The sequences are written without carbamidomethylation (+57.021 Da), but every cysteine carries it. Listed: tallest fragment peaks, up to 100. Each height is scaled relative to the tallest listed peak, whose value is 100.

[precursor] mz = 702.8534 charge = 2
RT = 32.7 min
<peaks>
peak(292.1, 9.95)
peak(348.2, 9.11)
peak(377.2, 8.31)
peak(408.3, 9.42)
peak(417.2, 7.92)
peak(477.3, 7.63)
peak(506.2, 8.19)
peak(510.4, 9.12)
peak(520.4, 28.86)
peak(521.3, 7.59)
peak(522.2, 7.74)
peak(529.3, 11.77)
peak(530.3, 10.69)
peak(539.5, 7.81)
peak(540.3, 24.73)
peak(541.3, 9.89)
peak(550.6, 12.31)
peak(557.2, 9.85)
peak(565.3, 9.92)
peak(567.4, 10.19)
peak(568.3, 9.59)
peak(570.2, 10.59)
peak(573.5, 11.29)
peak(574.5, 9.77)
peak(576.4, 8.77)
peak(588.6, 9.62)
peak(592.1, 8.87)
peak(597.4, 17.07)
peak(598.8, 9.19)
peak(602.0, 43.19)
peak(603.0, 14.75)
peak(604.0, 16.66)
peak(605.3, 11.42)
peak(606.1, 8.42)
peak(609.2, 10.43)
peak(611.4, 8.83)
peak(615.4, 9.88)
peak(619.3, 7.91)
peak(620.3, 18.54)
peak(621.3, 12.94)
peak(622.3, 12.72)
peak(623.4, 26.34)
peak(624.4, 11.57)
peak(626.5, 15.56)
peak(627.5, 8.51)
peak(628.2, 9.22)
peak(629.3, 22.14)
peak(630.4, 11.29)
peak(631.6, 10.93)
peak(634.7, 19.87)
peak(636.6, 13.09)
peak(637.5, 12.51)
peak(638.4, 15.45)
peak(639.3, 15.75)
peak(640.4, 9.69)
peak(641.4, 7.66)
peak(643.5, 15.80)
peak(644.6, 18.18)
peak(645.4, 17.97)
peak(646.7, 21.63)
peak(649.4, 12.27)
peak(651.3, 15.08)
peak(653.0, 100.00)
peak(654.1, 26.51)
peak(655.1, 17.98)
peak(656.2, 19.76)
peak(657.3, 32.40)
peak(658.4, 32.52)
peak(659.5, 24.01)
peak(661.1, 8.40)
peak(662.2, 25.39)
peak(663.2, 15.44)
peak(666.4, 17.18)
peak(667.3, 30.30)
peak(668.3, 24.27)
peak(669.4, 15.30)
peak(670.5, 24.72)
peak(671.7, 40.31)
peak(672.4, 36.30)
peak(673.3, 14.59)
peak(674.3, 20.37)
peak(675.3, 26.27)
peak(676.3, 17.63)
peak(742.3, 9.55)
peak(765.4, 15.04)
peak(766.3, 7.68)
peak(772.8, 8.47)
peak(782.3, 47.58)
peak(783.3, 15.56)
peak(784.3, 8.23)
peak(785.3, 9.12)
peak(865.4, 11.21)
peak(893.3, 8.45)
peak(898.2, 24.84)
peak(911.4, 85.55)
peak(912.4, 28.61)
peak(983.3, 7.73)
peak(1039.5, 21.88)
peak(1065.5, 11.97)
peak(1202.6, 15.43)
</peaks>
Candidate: TTYKEELYTTR
Posterior probability: 0.99
Modifications: none
Calculated monoisotopic mass: 1403.6933 Da
Mass error: -0.7 ppm
Matched intensity: 21%
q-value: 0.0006
Protein: LsmAD domain-containing protein (TCDM_03319, V5DKQ2)
Residues: 151-161
Species: Trypanosoma cruzi
Order taken from the database: E6-L7, T9-R11
Ions assigned: {"y3": 377.2, "y4": 540.3, "y6": 782.3, "y7": 911.4, "y8": 1039.5, "y8++": 520.4, "y9": 1202.6, "y9++": 602.0, "b7": 865.4, "y4-H2O": 522.2, "b3-H2O": 348.2, "b4-NH3": 477.3, "y4 M+1": 541.3, "y6 M+1": 783.3, "y7 M+1": 912.4}

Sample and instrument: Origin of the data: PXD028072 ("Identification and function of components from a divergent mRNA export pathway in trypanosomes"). Species: Trypanosoma cruzi Dm28c. Experimental condition: strain: Dm28c; genotype: wild type. Digest: trypsin. Mass spectrometer used: LTQ Orbitrap XL ETD. Expect fragment mass errors of up to 0.5 m/z.